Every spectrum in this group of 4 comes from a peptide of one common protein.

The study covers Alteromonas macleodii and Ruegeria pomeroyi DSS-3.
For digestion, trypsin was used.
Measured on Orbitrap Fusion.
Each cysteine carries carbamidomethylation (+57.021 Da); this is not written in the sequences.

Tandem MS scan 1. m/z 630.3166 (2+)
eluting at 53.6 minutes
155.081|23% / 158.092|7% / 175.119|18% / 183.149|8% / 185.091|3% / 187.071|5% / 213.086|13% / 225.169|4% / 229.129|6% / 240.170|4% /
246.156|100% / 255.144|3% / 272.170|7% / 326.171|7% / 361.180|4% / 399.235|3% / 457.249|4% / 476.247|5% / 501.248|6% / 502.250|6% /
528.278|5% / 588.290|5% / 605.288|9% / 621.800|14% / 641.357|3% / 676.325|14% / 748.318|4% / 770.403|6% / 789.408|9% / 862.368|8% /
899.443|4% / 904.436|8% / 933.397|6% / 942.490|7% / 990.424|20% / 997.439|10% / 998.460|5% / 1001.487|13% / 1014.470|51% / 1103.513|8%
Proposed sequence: RLEELEEDAR
Probability correct: 0.99
Fragment assignments:
155.081|23% (unassigned) / 158.092|7% (y1-NH3+) / 175.119|18% (y1+) / 183.149|8% (unassigned) / 185.091|3% (unassigned) / 187.071|5% (int(DA)) / 213.086|13% (unassigned) / 225.169|4% (unassigned) / 229.129|6% (y2-NH3+) / 240.170|4% (unassigned) /
246.156|100% (y2+) / 255.144|3% (unassigned) / 272.170|7% (unassigned) / 326.171|7% (unassigned) / 361.180|4% (y3+) / 399.235|3% (b3+) / 457.249|4% (unassigned) / 476.247|5% (unassigned) / 501.248|6% (unassigned) / 502.250|6% (unassigned) /
528.278|5% (b4+) / 588.290|5% (unassigned) / 605.288|9% (unassigned) / 621.800|14% (precursor-NH3++) / 641.357|3% (b5+) / 676.325|14% (unassigned) / 748.318|4% (unassigned) / 770.403|6% (b6+) / 789.408|9% (unassigned) / 862.368|8% (unassigned) /
899.443|4% (b7+) / 904.436|8% (unassigned) / 933.397|6% (unassigned) / 942.490|7% (unassigned) / 990.424|20% (y8+) / 997.439|10% (b8-NH3+) / 998.460|5% (unassigned) / 1001.487|13% (unassigned) / 1014.470|51% (b8+) / 1103.513|8% (y9+)
Probable co-eluting peptide: GPIGANCMANPR (2+, m/z 629.29): b2+ 155.08, y2+ 272.17, y4+ 457.25, y5+ 588.29, y6+ 748.32, y7+ 862.37, y8+ 933.40

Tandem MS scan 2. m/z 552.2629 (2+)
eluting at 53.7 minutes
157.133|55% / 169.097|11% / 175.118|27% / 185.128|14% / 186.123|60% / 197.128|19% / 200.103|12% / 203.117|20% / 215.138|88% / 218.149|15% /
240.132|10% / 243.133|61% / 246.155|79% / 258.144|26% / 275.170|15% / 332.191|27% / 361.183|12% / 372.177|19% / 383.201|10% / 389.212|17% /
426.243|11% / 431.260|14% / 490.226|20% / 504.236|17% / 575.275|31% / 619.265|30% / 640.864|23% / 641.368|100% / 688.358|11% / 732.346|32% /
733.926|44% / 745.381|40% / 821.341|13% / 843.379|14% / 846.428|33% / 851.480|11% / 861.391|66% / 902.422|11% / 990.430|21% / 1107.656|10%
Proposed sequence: LEELEEDAR
Probability correct: 0.99
Fragment assignments:
157.133|55% (unassigned) / 169.097|11% (unassigned) / 175.118|27% (y1+) / 185.128|14% (unassigned) / 186.123|60% (unassigned) / 197.128|19% (unassigned) / 200.103|12% (unassigned) / 203.117|20% (unassigned) / 215.138|88% (a2+) / 218.149|15% (unassigned) /
240.132|10% (unassigned) / 243.133|61% (b2+) / 246.155|79% (y2+) / 258.144|26% (unassigned) / 275.170|15% (unassigned) / 332.191|27% (unassigned) / 361.183|12% (y3+) / 372.177|19% (b3+) / 383.201|10% (unassigned) / 389.212|17% (unassigned) /
426.243|11% (unassigned) / 431.260|14% (unassigned) / 490.226|20% (y4+) / 504.236|17% (unassigned) / 575.275|31% (unassigned) / 619.265|30% (y5+) / 640.864|23% (unassigned) / 641.368|100% (unassigned) / 688.358|11% (unassigned) / 732.346|32% (y6+) /
733.926|44% (unassigned) / 745.381|40% (unassigned) / 821.341|13% (unassigned) / 843.379|14% (y7-H2O+) / 846.428|33% (unassigned) / 851.480|11% (unassigned) / 861.391|66% (y7+) / 902.422|11% (unassigned) / 990.430|21% (y8+) / 1107.656|10% (unassigned)
Probable co-eluting peptide: SGLTGLADNQK (2+, m/z 552.29): b3+ 258.14, y2+ 275.17, y3+ 389.21, y4+ 504.24, y5+ 575.28, y6+ 688.36, y7+ 745.38, y8+ 846.43

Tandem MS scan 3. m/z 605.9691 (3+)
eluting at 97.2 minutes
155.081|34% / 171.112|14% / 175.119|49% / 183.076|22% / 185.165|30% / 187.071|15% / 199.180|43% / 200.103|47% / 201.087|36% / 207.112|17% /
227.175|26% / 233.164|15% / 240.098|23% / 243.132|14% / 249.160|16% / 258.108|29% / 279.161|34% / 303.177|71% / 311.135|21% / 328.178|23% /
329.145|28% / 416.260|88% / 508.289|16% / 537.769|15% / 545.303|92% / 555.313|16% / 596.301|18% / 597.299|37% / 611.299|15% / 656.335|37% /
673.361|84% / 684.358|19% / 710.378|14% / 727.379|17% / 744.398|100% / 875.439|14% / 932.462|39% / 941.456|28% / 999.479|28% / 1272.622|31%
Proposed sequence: LLEQAEAEGMAQELGAR
Probability correct: 0.99
Fragment assignments:
155.081|34% (unassigned) / 171.112|14% (int(LG)) / 175.119|49% (y1+) / 183.076|22% (int(AE-H2O)) / 185.165|30% (unassigned) / 187.071|15% (int(EG)) / 199.180|43% (a2+) / 200.103|47% (int(QA)) / 201.087|36% (int(AE)) / 207.112|17% (unassigned) /
227.175|26% (b2+) / 233.164|15% (unassigned) / 240.098|23% (int(EQ-H2O)) / 243.132|14% (int(LE)) / 249.160|16% (unassigned) / 258.108|29% (int(EQ)) / 279.161|34% (unassigned) / 303.177|71% (y3+) / 311.135|21% (int(EQA-H2O)) / 328.178|23% (y6-H2O++) /
329.145|28% (int(EQA)) / 416.260|88% (y4+) / 508.289|16% (unassigned) / 537.769|15% (unassigned) / 545.303|92% (y5+) / 555.313|16% (b5+) / 596.301|18% (unassigned) / 597.299|37% (unassigned) / 611.299|15% (unassigned) / 656.335|37% (y6-NH3+) /
673.361|84% (y6+) / 684.358|19% (b6+) / 710.378|14% (unassigned) / 727.379|17% (y7-NH3+) / 744.398|100% (y7+) / 875.439|14% (y8+) / 932.462|39% (y9+) / 941.456|28% (b9+) / 999.479|28% (unassigned) / 1272.622|31% (unassigned)

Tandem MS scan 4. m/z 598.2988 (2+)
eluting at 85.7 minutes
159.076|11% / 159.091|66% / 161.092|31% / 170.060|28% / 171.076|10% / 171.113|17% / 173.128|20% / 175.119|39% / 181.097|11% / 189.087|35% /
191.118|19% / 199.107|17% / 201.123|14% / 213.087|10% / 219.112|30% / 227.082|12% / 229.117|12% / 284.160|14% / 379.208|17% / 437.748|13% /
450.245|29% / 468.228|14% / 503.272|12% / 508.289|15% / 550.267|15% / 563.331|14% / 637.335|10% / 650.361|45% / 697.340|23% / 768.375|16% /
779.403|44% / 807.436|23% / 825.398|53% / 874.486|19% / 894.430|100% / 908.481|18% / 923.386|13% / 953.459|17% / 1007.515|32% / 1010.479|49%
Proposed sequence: TSIDESIAGFR
Probability correct: 0.99
Fragment assignments:
159.076|11% (unassigned) / 159.091|66% (unassigned) / 161.092|31% (a2+) / 170.060|28% (unassigned) / 171.076|10% (b2-H2O+) / 171.113|17% (unassigned) / 173.128|20% (int(SI-CO)) / 175.119|39% (y1+) / 181.097|11% (unassigned) / 189.087|35% (b2+) /
191.118|19% (unassigned) / 199.107|17% (unassigned) / 201.123|14% (int(SI)) / 213.087|10% (unassigned) / 219.112|30% (unassigned) / 227.082|12% (unassigned) / 229.117|12% (int(ID)) / 284.160|14% (b3-H2O+) / 379.208|17% (y3+) / 437.748|13% (unassigned) /
450.245|29% (y4+) / 468.228|14% (unassigned) / 503.272|12% (unassigned) / 508.289|15% (unassigned) / 550.267|15% (unassigned) / 563.331|14% (y5+) / 637.335|10% (unassigned) / 650.361|45% (y6+) / 697.340|23% (unassigned) / 768.375|16% (unassigned) /
779.403|44% (y7+) / 807.436|23% (unassigned) / 825.398|53% (unassigned) / 874.486|19% (unassigned) / 894.430|100% (y8+) / 908.481|18% (unassigned) / 923.386|13% (unassigned) / 953.459|17% (unassigned) / 1007.515|32% (y9+) / 1010.479|49% (unassigned)
Probable co-eluting peptide: WGQGAFNNFR (2+, m/z 598.78): y5+ 697.34, y6+ 768.38, y7+ 825.40, y8+ 953.46, y9+ 1010.48

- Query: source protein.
  Phosphoadenosine phosphosulfate reductase (SPO2652, Q5LQ44, Ruegeria pomeroyi).

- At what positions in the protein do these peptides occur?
  TSIDESIAGFR (6-16), LLEQAEAEGMAQELGAR (24-40), RLEELEEDAR (299-308), LEELEEDAR (300-308).

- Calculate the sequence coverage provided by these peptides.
  Covered residues: 38/319 (12%).